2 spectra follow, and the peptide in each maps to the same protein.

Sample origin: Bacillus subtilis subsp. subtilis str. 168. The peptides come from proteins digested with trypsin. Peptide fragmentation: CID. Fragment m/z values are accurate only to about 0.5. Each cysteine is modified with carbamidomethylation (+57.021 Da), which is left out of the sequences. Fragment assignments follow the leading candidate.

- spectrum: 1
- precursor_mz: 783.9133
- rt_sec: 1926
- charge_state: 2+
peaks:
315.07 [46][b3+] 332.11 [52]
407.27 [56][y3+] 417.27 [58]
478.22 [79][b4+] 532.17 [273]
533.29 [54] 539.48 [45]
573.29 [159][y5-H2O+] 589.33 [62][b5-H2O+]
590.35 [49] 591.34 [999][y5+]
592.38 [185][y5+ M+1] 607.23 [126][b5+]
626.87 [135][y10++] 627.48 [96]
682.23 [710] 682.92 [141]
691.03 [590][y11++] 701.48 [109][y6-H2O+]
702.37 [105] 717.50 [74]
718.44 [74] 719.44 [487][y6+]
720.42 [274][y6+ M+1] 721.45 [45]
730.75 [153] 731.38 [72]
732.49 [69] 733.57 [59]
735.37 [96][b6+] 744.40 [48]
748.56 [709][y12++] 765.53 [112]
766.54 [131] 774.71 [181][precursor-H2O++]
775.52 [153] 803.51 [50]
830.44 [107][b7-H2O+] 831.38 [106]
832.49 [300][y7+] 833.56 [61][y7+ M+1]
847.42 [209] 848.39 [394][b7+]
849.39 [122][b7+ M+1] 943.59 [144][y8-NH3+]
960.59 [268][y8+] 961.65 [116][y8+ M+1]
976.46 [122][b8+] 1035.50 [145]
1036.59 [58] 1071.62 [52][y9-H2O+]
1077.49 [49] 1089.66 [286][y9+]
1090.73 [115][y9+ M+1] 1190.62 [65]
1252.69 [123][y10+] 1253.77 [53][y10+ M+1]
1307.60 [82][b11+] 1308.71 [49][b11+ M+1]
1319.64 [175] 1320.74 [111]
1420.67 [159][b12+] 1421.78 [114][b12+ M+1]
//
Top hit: ADQYEQLKPSFIK - firm, 99%

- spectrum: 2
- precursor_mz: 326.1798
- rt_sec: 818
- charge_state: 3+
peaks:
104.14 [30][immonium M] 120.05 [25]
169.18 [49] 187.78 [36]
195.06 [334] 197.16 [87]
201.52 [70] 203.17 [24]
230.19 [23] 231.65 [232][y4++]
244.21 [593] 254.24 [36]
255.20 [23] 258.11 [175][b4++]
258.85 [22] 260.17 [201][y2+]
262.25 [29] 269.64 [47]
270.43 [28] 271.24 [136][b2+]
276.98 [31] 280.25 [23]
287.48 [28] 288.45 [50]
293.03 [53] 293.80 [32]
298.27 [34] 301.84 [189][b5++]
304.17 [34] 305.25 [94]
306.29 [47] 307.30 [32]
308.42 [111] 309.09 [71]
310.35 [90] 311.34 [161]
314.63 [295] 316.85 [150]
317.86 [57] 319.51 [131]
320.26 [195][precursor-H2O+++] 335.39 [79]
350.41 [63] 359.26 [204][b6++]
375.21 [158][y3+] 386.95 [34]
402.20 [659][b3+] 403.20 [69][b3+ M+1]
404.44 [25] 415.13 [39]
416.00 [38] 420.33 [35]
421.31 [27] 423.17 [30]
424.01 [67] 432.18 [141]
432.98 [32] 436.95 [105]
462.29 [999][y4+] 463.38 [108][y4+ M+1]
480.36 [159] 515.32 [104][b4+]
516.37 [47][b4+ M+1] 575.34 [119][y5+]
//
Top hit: NRMISDLK - firm, 99%

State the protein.
Protein YukE (yukE, C0SP85).

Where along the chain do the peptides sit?
NRMISDLK (34-41), ADQYEQLKPSFIK (53-65).

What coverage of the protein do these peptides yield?
21 of 97 residues covered (22%).